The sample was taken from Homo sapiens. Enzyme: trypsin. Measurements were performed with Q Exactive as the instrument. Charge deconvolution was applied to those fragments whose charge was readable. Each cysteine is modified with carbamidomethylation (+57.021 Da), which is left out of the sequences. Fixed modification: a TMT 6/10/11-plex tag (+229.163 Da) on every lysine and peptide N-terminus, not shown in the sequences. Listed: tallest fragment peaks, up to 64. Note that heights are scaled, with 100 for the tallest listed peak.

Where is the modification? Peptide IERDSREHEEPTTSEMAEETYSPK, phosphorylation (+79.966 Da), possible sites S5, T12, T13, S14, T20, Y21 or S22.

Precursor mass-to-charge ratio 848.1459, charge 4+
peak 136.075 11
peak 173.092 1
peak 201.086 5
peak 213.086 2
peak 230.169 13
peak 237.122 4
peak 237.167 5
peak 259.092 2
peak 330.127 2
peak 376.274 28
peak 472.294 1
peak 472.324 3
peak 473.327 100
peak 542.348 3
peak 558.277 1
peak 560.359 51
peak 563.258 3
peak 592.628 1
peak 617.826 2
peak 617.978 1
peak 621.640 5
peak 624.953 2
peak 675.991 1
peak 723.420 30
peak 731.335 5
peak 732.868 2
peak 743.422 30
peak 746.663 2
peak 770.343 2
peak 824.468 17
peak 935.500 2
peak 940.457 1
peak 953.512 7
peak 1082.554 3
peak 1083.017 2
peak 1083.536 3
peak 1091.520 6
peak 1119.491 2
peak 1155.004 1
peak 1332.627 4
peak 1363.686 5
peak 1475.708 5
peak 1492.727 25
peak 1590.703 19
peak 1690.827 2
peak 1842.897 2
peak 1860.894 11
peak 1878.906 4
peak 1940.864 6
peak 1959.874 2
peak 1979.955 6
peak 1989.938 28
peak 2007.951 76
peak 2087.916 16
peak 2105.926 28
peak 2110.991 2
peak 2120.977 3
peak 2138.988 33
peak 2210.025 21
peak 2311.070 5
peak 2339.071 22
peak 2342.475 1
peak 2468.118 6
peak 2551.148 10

Evidence: b9^2 at 731.335, b8 at 1332.627 and b10 at 1590.703. Fits S5. Does not fit T12. Looking at b9^2 at 731.335, b8 at 1332.627 and b10 at 1590.703, the match is with S5, not with T13. Ion evidence (b9^2 at 731.335, b8 at 1332.627 and b10 at 1590.703) fits S5, not S14. IERDS[Phospho]REHEEPTTSEMAEETYSPK, modified at S5.

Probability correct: 0.99
Peak annotations: 376.274 = y1 | 473.327 = y2 | 237.167 = y2^2 | 560.359 = y3 | 723.420 = y4 | 824.468 = y5 | 953.512 = y6 | 1082.554 = y7 | 472.294 = b2 | 743.422 = b4 | 1332.627 = b8 | 731.335 = b9^2 | 1590.703 = b10 | 563.258 = b11^3 | 2105.926 = b15 | 542.348 = y3-H2O | 935.500 = y6-H2O | 617.826 = b8-H3PO4^2 | 1363.686 = b9-H3PO4 | 1492.727 = b10-H3PO4 | 1690.827 = b12-H3PO4 | 1878.906 = b14-H3PO4 | 1959.874 = b14-NH3 | 2007.951 = b15-H3PO4 | 2087.916 = b15-H2O | 2138.988 = b16-H3PO4 | 2210.025 = b17-H3PO4 | 2339.071 = b18-H3PO4 | 2468.118 = b19-H3PO4 | 173.092 = int. AE-CO | 201.086 = int. AE | 259.092 = int. EE | 330.127 = int. AEE | 136.075 = imm Y | 230.169 = whole tag